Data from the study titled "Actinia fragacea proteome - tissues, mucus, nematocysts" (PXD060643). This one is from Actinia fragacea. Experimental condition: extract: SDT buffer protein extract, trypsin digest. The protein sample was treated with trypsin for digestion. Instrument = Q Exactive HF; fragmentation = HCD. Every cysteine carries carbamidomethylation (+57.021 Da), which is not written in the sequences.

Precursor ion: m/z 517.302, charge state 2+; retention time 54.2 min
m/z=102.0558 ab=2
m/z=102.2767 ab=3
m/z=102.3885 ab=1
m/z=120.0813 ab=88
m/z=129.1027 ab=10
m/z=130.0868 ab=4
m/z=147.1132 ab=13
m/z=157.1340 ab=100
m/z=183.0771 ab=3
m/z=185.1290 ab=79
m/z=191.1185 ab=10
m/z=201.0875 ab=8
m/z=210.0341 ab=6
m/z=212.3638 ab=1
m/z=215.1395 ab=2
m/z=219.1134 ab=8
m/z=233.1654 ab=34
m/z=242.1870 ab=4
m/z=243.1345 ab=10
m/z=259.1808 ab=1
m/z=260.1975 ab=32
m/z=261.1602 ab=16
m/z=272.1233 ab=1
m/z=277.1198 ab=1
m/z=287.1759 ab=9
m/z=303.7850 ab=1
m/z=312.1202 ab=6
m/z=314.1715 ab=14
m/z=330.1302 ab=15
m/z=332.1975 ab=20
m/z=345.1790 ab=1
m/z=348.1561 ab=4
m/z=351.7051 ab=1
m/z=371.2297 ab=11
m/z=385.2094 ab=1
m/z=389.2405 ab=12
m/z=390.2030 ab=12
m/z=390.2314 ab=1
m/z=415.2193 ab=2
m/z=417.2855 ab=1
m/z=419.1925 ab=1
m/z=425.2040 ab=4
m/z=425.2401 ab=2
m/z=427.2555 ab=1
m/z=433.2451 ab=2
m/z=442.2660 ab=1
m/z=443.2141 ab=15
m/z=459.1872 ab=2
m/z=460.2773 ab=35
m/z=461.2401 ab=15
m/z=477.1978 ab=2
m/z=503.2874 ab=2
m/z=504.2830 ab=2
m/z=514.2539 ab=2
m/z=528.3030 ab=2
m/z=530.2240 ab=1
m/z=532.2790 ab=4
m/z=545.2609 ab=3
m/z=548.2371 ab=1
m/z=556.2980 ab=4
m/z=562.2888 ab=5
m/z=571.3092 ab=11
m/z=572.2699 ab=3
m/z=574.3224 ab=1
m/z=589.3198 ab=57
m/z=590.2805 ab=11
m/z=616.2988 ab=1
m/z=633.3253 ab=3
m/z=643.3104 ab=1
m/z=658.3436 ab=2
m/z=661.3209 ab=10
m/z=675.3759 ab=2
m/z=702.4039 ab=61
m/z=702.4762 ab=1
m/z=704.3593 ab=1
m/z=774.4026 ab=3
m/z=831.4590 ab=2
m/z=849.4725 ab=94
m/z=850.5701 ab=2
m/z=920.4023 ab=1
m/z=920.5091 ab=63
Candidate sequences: {"IAFLEAELK": "secure, 99%"}
PTMs: none
Chemical formula: C49H80N10O14
Theoretical neutral mass: 1032.5855 Da
Share of listed intensity explained: 89%
Cleavages seen: 8 of 8
Peaks accounted for:
102.06 → imm E
120.08 → imm F
129.10 → y1-18
130.09 → y1-17
147.11 → y1
157.13 → a2
183.08 → int EA-18
185.13 → b2
191.12 → int AF-28
201.09 → int EA
215.14 → int LE-28
219.11 → int AF
233.17 → int FL-28
242.19 → y2-18
243.13 → int LE
260.20 → y2
261.16 → int FL
312.12 → int EAE-18
314.17 → int LEA
330.13 → int EAE
332.20 → b3
351.71 → y6(2+)
371.23 → y3-18
389.24 → y3
390.20 → int FLE
425.24 → y7(2+)
442.27 → y4-18
443.21 → int LEAE
460.28 → y4
461.24 → int AFLE
571.31 → y5-18
574.32 → b5
589.32 → y5
702.40 → y6
774.40 → b7
831.46 → y7-18
849.47 → y7
920.51 → y8